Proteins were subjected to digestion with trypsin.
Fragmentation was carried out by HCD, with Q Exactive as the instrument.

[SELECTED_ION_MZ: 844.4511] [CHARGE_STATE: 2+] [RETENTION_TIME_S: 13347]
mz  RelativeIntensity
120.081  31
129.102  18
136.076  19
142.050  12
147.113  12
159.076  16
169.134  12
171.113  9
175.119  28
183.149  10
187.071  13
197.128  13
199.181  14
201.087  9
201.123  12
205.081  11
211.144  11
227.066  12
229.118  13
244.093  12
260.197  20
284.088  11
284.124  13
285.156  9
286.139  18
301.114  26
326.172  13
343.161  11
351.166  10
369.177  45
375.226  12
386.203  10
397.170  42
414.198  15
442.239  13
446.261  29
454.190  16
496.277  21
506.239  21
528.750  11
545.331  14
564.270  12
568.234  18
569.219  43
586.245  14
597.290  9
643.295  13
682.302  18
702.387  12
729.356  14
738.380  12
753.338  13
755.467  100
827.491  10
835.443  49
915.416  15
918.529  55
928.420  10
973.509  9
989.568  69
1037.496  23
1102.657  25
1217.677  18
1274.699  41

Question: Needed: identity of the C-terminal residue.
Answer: Lysine, i.e. K.

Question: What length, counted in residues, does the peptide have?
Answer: Number of residues: 16.

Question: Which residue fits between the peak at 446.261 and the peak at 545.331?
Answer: Peak-to-peak difference 99.070; matches valine (V), residue mass 99.068.

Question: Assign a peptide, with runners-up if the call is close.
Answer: [+57.0215]-EGGLGDLAYPLVADLK - 0.85; or none of these - 0.15

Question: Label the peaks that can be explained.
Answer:
129.102 → y1-H2O
136.076 → Imm-Y
147.113 → y1
159.076 → a1
171.113 → GL internal
183.149 → PL-CO internal
187.071 → b1
201.123 → DL-CO internal
211.144 → PL internal
229.118 → DL internal
244.093 → b2
260.197 → y2
285.156 → GGLG internal
286.139 → LGD internal
301.114 → b3
343.161 → GLGD internal
375.226 → y3
386.203 → a4
414.198 → b4
446.261 → y4
496.277 → PLVAD internal
545.331 → y5
568.234 → b6-H2O
586.245 → b6
755.467 → y7
835.443 → parent-H2O++
915.416 → b9-H2O
918.529 → y8
989.568 → y9
1102.657 → y10
1217.677 → y11
1274.699 → y12

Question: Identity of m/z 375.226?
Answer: The peak at m/z 375.226 is the ion y3, which here means the last 3 residues (DLK), charge 1+.

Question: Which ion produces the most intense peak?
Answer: The annotation at m/z 755.467 is y7, which stands for the last 7 residues (PLVADLK), charge 1+.

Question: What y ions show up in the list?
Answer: y1, y2, y3, y4, y5, y7, y8, y9, y10, y11 and y12.